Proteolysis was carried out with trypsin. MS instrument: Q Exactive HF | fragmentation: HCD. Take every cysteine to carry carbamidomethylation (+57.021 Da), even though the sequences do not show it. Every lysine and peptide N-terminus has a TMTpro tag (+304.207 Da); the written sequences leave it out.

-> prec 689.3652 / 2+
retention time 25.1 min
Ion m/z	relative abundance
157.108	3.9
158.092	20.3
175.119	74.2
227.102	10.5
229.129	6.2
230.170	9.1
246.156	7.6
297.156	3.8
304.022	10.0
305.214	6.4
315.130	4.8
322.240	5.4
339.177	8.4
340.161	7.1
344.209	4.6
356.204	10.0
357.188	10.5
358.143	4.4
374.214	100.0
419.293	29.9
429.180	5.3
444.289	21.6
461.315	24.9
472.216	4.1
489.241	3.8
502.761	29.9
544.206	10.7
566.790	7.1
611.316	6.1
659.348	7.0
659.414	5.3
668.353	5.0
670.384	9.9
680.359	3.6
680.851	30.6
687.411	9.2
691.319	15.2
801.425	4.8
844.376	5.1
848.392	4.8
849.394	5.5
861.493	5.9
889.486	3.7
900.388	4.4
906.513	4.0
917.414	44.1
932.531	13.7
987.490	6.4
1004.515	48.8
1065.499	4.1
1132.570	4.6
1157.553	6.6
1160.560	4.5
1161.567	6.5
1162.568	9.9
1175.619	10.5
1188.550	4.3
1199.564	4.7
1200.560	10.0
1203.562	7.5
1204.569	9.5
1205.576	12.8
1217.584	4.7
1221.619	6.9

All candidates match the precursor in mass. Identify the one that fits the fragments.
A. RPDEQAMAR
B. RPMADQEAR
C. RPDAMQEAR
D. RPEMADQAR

It's D: RPEMADQAR.

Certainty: 0.99
Peaks accounted for: 157.108 (y(1)-H2O+) | 158.092 (y(1)-NH3+) | 175.119 (y(1)+) | 227.102 (int(PE)) | 229.129 (y(2)-NH3+) | 246.156 (y(2)+) | 305.214 (intact tag) | 315.130 (int(ADQ)) | 356.204 (y(3)-H2O+) | 357.188 (y(3)-NH3+) | 358.143 (int(PEM)) | 374.214 (y(3)+) | 429.180 (int(PEMA)) | 461.315 (b(1)+) | 472.216 (y(4)-NH3+) | 489.241 (y(4)+) | 502.761 (b(6)++) | 544.206 (int(PEMAD)) | 566.790 (b(7)++) | 659.414 (a(3)+) | 670.384 (b(3)-NH3+) | 680.359 (p-H2O++) | 680.851 (p-NH3++) | 687.411 (b(3)+) | 691.319 (y(6)+) | 801.425 (b(4)-NH3+) | 861.493 (a(5)+) | 889.486 (b(5)+) | 900.388 (y(8)-NH3+) | 917.414 (y(8)+) | 987.490 (b(6)-NH3+) | 1004.515 (b(6)+) | 1132.570 (b(7)+)